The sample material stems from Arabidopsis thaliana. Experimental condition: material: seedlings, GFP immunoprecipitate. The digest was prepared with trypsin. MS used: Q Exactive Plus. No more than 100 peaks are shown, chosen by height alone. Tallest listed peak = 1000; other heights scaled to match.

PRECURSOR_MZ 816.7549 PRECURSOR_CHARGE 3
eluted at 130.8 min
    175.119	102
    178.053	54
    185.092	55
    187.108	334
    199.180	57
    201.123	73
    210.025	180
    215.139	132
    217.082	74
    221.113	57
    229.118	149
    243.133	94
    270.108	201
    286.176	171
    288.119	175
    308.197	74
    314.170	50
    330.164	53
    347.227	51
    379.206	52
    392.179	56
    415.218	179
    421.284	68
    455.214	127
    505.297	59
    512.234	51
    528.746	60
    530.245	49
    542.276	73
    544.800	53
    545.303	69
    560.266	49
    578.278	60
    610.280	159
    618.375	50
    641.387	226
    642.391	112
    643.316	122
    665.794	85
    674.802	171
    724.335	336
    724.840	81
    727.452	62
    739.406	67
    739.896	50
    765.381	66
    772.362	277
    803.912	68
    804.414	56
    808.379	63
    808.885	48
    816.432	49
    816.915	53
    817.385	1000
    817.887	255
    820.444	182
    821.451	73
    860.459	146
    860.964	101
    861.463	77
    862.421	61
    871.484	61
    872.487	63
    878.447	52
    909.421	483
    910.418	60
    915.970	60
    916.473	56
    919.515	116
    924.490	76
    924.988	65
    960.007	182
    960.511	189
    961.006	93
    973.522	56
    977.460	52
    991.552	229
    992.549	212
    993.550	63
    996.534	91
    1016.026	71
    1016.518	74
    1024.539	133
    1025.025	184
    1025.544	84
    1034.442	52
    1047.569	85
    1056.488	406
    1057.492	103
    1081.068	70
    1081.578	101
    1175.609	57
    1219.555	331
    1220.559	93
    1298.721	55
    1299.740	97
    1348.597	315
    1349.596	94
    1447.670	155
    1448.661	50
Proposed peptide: ASELEAQLESSKQQVSDLSASLK (0.99)
Intensity explained: 25%
Order not shown by the fragments: A1-E3, S10-K12, S16-D17, S19-A20, S21-K23
Fragment assignments: 201.123 y(4)-NH3++, 270.108 b(3)-H2O+, 288.119 b(3)+, 314.170 int. LEA, 330.164 int. SEL, 347.227 y(3)+, 505.297 y(5)+, 512.234 b(5)-H2O+, 530.245 b(5)+, 618.375 y(6)+, 739.406 y(14)++, 765.381 b(14)++, 803.912 y(15)++, 804.414 y(15)++ isotope, 820.444 y(8)+, 821.451 y(8)+ isotope, 860.459 y(16)++, 860.964 y(16)++ isotope, 861.463 y(16)++ 2nd isotope, 915.970 y(17)-NH3++, 916.473 y(17)-NH3++ isotope, 919.515 y(9)+, 924.490 y(17)++, 924.988 y(17)++ isotope, 960.007 y(18)++, 960.511 y(18)++ isotope, 961.006 y(18)++ 2nd isotope, 1016.026 y(19)-NH3++, 1024.539 y(19)++, 1047.569 y(10)+, 1081.068 y(20)++, 1081.578 y(20)++ isotope, 1175.609 y(11)+
Likely co-fragmented peptide: SVVEYFHETYGFR, charge 2, m/z 817.38; its peaks: 175.119 y(1)+, 187.108 b(2)+, 286.176 b(3)+, 379.206 y(3)+, 415.218 b(4)+, 542.276 y(4)+, 578.278 b(5)+, 643.316 y(5)+, 772.362 y(6)+, 909.421 y(7)+, 1056.488 y(8)+, 1219.555 y(9)+, 1348.597 y(10)+, 1447.670 y(11)+